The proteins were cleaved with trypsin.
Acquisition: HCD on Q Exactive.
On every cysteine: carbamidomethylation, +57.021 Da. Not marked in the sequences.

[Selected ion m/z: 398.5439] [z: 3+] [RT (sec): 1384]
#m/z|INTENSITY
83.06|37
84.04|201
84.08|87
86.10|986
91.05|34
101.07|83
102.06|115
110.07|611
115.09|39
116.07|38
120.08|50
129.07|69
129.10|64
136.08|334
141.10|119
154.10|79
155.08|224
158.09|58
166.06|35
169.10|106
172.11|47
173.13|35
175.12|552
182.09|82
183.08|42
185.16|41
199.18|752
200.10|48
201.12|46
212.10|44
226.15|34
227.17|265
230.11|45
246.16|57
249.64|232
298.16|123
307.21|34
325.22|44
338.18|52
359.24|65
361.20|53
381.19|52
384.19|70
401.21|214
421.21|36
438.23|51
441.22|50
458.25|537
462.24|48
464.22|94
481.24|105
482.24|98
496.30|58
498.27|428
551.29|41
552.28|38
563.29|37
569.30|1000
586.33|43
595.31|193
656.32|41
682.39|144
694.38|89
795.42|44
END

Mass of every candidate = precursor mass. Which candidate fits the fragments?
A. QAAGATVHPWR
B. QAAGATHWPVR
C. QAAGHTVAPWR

Answer: A

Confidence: 0.99
Fragment ions: [(175.12, "y1"), (361.20, "y2"), (458.25, "y3"), (595.31, "y4"), (298.16, "y4^2+"), (694.38, "y5"), (795.42, "y6"), (462.24, "y8^2+"), (200.10, "b2"), (158.09, "y1-17"), (441.22, "y3-17"), (182.09, "b2-18"), (183.08, "b2-17"), (381.19, "b5-18"), (482.24, "b6-18"), (101.07, "a1"), (172.11, "a2"), (212.10, "int. GAT-18"), (230.11, "int. GAT"), (338.18, "int. TVH"), (84.04, "immonium Q-17"), (110.07, "immonium H")]